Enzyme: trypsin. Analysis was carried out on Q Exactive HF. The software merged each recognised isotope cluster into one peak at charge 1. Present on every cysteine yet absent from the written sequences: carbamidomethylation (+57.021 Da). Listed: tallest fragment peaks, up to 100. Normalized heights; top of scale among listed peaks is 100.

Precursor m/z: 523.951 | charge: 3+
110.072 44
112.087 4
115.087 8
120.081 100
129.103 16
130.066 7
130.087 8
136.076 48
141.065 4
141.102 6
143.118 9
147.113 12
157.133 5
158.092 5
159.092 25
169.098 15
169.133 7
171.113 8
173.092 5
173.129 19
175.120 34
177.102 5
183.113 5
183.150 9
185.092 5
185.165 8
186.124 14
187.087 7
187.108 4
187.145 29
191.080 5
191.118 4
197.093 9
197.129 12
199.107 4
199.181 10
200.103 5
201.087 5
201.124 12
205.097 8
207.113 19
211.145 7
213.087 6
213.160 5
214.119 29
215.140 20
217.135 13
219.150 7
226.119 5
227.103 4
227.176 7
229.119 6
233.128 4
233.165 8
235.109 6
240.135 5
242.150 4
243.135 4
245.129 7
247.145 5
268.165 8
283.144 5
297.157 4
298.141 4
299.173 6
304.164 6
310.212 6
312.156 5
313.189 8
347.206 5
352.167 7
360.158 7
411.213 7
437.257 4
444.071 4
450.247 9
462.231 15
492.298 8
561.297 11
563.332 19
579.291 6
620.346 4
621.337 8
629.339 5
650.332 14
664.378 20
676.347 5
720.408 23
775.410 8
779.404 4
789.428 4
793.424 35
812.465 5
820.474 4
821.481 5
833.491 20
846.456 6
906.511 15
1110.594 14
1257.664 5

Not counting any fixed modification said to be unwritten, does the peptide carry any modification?
None to report.

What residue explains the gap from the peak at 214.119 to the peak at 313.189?
The spacing of 99.070 matches valine (V), whose residue mass is 99.068.

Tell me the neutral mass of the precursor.
In daltons, 1568.831, from (m/z − 1.00728) × 3.

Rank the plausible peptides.
VNVFGFIETPYRK
Match confidence: 99%

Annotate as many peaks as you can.
147.113 is y1, 563.332 is y4, 664.378 is y5, 793.424 is y6, 906.511 is y7, 1110.594 is y9, 1257.664 is y10, 629.339 is y10(2+), 214.119 is b2, 313.189 is b3, 129.103 is y1-18, 130.087 is y1-17, 775.410 is y6-18, 197.093 is b2-17, 186.124 is a2, 304.164 is internal-VFG, 352.167 is internal-FGF, 112.087 is immonium R-17, 120.081 is immonium F, 136.076 is immonium Y

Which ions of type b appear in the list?
b2 and b3.